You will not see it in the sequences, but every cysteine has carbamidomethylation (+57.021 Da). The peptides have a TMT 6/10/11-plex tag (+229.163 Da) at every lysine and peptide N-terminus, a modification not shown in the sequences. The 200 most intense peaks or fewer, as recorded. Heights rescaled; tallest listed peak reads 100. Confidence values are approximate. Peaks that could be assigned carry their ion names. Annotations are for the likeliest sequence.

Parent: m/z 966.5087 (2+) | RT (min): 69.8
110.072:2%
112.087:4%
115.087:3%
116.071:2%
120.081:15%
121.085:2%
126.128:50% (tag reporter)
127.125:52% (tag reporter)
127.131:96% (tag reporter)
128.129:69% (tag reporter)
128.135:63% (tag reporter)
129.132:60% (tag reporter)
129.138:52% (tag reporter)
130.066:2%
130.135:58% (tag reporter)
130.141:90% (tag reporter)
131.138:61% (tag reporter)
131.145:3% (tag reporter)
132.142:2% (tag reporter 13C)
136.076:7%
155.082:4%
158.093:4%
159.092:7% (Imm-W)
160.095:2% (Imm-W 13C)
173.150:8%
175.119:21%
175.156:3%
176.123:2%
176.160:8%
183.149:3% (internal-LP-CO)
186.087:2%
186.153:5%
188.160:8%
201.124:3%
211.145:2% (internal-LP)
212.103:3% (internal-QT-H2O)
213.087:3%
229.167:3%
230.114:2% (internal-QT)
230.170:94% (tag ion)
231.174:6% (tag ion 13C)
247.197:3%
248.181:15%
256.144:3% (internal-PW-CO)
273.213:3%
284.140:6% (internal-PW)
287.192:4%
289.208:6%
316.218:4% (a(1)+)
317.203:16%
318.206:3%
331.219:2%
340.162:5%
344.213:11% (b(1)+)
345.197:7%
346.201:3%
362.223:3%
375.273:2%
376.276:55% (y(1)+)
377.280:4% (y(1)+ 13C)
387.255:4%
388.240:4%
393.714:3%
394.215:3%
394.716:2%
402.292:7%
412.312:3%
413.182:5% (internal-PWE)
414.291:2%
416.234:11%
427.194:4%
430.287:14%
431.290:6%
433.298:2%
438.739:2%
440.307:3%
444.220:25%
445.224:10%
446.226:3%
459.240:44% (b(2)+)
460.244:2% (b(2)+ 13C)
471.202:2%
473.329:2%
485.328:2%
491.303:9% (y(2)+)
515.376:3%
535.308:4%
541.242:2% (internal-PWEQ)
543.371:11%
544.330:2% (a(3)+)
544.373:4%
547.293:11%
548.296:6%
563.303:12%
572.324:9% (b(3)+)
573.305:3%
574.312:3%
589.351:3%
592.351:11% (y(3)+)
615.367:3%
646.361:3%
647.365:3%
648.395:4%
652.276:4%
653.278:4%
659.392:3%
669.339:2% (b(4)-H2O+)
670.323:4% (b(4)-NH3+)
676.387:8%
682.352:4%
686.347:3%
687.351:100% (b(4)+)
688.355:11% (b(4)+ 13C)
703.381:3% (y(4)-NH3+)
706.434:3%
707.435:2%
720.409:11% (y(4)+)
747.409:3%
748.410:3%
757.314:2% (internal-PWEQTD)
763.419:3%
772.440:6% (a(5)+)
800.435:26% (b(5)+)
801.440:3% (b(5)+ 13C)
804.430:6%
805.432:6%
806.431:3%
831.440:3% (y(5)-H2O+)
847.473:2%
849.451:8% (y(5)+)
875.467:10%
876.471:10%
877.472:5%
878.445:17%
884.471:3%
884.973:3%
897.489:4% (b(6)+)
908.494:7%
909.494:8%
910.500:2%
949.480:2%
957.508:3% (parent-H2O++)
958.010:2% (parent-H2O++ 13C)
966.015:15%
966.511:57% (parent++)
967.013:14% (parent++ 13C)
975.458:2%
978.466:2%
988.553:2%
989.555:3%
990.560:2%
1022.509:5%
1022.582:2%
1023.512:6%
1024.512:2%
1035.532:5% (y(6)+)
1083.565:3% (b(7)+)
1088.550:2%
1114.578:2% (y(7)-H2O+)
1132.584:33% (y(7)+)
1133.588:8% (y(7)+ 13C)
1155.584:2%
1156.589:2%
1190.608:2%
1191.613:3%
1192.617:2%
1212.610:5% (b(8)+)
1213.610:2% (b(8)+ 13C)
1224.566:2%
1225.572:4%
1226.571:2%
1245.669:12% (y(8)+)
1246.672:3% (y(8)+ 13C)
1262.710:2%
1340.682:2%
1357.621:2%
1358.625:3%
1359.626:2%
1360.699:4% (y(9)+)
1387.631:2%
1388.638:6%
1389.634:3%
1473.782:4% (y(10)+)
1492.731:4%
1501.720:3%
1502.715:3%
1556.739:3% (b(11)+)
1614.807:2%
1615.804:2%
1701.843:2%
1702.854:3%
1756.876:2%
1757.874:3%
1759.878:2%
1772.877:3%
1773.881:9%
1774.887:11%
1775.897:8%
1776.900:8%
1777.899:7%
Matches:
1. NDLDLPWEQTDK, near certain, 99%
Mods: only the fixed ones; Chemical formula: C80[13C]8H136N18[15N]2O28; Precursor error: -0.7 ppm; Explained intensity: 67%; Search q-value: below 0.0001; Measured neutral mass: 1931.003 Da

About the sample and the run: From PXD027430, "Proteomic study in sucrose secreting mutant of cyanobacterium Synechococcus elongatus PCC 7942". In terms of species, the sample is from Synechococcus elongatus PCC 7942 = FACHB-805. Experimental condition: strain: PCC 7942. Proteolysis was carried out with trypsin. Analysis was carried out on Q Exactive HF.